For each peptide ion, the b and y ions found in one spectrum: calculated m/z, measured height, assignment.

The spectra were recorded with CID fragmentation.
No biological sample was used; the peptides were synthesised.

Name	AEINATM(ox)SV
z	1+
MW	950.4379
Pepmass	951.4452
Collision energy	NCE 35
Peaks
* 314.171 = 1 [b3]
* 352.154 = 13 [y3]
* 428.214 = 4 [b4]
* 453.201 = 39 [y4]
* 499.251 = 22 [b5]
* 524.238 = 26 [y5]
* 600.299 = 41 [b6]
* 638.281 = 55 [y6]
* 747.334 = 100 [b7]
* 751.365 = 61 [y7]
* 834.366 = 81 [b8]
* 880.408 = 8 [y8]
END

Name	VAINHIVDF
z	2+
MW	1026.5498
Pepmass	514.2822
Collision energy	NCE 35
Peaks
* 166.086 = 16 [y1]
* 171.113 = 5 [b2]
* 281.113 = 58 [y2]
* 284.197 = 3 [b3]
* 374.229 = 2 [b7++]
* 380.182 = 4 [y3]
* 429.229 = 7 [y7++]
* 431.743 = 34 [b8++]
* 464.748 = 1 [y8++]
* 493.266 = 3 [y4]
* 535.299 = 3 [b5]
* 630.325 = 2 [y5]
* 648.383 = 16 [b6]
* 744.367 = 8 [y6]
* 747.451 = 100 [b7]
* 857.452 = 20 [y7]
* 862.478 = 39 [b8]
* 928.489 = 4 [y8]
END

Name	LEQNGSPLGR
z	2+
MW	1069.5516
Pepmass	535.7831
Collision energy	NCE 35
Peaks
* 175.119 = 2 [y1]
* 232.140 = 16 [y2]
* 243.134 = 33 [b2]
* 345.224 = 5 [y3]
* 371.193 = 19 [b3]
* 414.720 = 89 [y8++]
* 442.277 = 100 [y4]
* 479.241 = 14 [y9++]
* 485.235 = 21 [b4]
* 529.309 = 25 [y5]
* 542.257 = 4 [b5]
* 586.331 = 40 [y6]
* 629.289 = 20 [b6]
* 700.374 = 56 [y7]
* 828.432 = 49 [y8]
* 839.426 = 7 [b8]
* 896.447 = 4 [b9]
* 957.475 = 2 [y9]
END

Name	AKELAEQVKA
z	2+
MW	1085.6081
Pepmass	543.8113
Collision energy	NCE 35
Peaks
* 200.139 = 18 [b2]
* 218.150 = 15 [y2]
* 317.218 = 6 [y3]
* 329.182 = 19 [b3]
* 385.706 = 2 [b7++]
* 435.240 = 1 [b8++]
* 442.266 = 20 [b4]
* 444.245 = 3 [y8++]
* 445.277 = 10 [y4]
* 499.287 = 21 [b9++]
* 508.293 = 47 [y9++]
* 513.303 = 24 [b5]
* 574.320 = 22 [y5]
* 642.346 = 16 [b6]
* 645.357 = 43 [y6]
* 758.441 = 46 [y7]
* 770.404 = 12 [b7]
* 869.473 = 83 [b8]
* 887.483 = 100 [y8]
END

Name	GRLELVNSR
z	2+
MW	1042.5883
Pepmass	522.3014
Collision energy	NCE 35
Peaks
* 175.119 = 11 [y1]
* 214.130 = 19 [b2]
* 262.151 = 8 [y2]
* 327.214 = 8 [b3]
* 359.198 = 17 [y6++]
* 376.194 = 31 [y3]
* 456.257 = 56 [b4]
* 475.262 = 58 [y4]
* 493.791 = 8 [y8++]
* 569.341 = 28 [b5]
* 588.346 = 100 [y5]
* 668.409 = 56 [b6]
* 717.389 = 56 [y6]
* 782.452 = 33 [b7]
* 830.473 = 75 [y7]
* 869.484 = 17 [b8]
END

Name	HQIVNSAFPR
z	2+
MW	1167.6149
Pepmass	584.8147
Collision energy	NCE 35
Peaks
* 175.119 = 1 [y1]
* 266.125 = 24 [b2]
* 272.172 = 10 [y2]
* 379.209 = 11 [b3]
* 395.714 = 1 [y7++]
* 419.240 = 9 [y3]
* 478.277 = 8 [b4]
* 490.277 = 5 [y4]
* 497.759 = 1 [b9++]
* 516.285 = 10 [y9++]
* 577.309 = 8 [y5]
* 592.320 = 1 [b5]
* 679.352 = 2 [b6]
* 691.352 = 18 [y6]
* 750.389 = 4 [b7]
* 790.421 = 44 [y7]
* 897.458 = 10 [b8]
* 903.505 = 100 [y8]
* 1031.563 = 27 [y9]
END

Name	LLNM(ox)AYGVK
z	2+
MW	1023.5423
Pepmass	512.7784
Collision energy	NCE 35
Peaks
* 147.113 = 1 [y1]
* 227.175 = 21 [b2]
* 246.181 = 1 [y2]
* 303.203 = 11 [y3]
* 341.218 = 3 [b3]
* 399.694 = 25 [y7++]
* 456.236 = 17 [y8++]
* 466.266 = 8 [y4]
* 488.254 = 4 [b4]
* 537.303 = 8 [y5]
* 559.291 = 2 [b5]
* 684.339 = 8 [y6]
* 722.354 = 4 [b6]
* 798.381 = 100 [y7]
* 878.444 = 9 [b8]
* 911.466 = 5 [y8]
END